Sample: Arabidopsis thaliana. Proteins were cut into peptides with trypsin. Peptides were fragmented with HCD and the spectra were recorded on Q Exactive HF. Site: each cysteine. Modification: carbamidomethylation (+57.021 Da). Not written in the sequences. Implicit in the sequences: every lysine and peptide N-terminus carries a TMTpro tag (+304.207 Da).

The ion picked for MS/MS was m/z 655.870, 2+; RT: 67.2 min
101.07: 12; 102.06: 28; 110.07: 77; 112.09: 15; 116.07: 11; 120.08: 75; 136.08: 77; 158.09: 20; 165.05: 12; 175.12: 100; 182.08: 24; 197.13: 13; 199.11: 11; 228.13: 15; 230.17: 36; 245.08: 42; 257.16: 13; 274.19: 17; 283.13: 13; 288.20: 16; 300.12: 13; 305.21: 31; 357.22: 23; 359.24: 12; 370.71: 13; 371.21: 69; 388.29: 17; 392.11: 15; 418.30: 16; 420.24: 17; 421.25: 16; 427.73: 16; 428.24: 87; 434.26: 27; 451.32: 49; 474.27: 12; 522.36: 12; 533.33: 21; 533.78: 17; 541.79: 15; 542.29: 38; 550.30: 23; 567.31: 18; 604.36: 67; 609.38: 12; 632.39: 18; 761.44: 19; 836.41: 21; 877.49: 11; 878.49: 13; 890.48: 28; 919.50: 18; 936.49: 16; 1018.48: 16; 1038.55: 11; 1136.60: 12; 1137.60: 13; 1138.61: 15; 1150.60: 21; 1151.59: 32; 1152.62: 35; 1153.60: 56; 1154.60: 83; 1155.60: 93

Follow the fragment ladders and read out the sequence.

The 2+ precursor at m/z 655.870 corresponds to a neutral mass of 1309.725 Da.

The y ladder begins at 19.018 (water plus a proton) and is read from the C-terminus:
y1 175.12: +156.10 = R
y2 274.19: +99.07 = V
y3 421.25: +147.06 = F
y4 550.30: +129.05 = E
y 877.49: +327.19 = a gap (residues unknown)
How far from the last y ion to MH+? 433.24 = E with the terminal +304.21

The b series is read from the N-terminus and starts from a proton (1.007):
b1 434.26: +433.25 = E with the terminal +304.21
b2 533.33: +99.07 = V
b3 632.39: +99.06 = V
b4 761.44: +129.05 = E
b5 890.48: +129.04 = E
Step from the final b ion to the whole peptide (MH+ - H2O): 402.24 = a gap (residues unknown)

The peptide in the match is EVVEEFVR, at 1309.720 Da by calculation.

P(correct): 99%
Peak identities: 175.12 [y1], 274.19 [y2], 421.25 [y3], 550.30 [y4], 877.49 [y7], 434.26 [b1], 533.33 [b2], 632.39 [b3], 761.44 [b4], 890.48 [b5], 158.09 [y1-NH3], 257.16 [y2-NH3], 102.06 [E immonium], 112.09 [R-NH3 immonium], 120.08 [F immonium], 305.21 [cleaved tag], 878.49 [y7 isotope]